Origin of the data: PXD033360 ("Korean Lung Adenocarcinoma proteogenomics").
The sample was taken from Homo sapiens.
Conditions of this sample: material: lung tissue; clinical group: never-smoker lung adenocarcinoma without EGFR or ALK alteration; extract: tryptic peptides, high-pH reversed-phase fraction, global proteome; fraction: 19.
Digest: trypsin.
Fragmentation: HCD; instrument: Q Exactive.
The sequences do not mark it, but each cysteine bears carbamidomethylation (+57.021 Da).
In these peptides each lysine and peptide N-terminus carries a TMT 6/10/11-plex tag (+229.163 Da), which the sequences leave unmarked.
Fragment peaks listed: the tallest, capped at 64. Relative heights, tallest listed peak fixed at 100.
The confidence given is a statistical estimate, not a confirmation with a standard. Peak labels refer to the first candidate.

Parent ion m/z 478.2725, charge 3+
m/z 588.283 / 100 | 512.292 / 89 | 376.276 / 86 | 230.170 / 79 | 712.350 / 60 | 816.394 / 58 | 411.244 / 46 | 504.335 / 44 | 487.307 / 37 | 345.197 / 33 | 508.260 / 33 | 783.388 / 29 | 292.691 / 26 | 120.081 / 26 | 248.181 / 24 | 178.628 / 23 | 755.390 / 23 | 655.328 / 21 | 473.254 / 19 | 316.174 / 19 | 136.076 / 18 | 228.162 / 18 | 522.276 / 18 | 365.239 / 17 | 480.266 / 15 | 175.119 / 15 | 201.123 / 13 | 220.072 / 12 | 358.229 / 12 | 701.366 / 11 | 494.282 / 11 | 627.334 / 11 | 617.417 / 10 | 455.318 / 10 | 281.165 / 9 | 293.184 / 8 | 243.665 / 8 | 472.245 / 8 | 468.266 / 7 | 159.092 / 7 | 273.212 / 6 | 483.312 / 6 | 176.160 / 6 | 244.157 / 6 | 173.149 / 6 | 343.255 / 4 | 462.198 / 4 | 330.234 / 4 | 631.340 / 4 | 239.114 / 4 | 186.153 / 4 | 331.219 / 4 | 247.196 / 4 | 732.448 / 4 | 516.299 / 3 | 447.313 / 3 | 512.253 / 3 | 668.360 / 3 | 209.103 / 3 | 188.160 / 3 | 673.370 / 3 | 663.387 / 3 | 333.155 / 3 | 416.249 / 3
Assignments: {"y1+": 376.276, "y2+": 504.335, "y3+": 617.417, "y4+": 732.448, "b1+": 358.229, "b2+": 473.254, "b3+": 588.283, "b4+": 701.366, "b5+": 816.394, "y2-NH3+": 487.307, "y2-NH3++": 244.157, "a1+": 330.234, "a4+": 673.370, "tag ion": 230.170}
ID: QDDIDLQK
Posterior probability: 0.99
Modifications: only the fixed ones
Chemical formula: C56[13C]8H107N13[15N]2O21
Mass error: -1.3 ppm
Explained intensity: 39%
Protein match: Telomeric repeat-binding factor 2-interacting protein 1 (TERF2IP, Q9NYB0)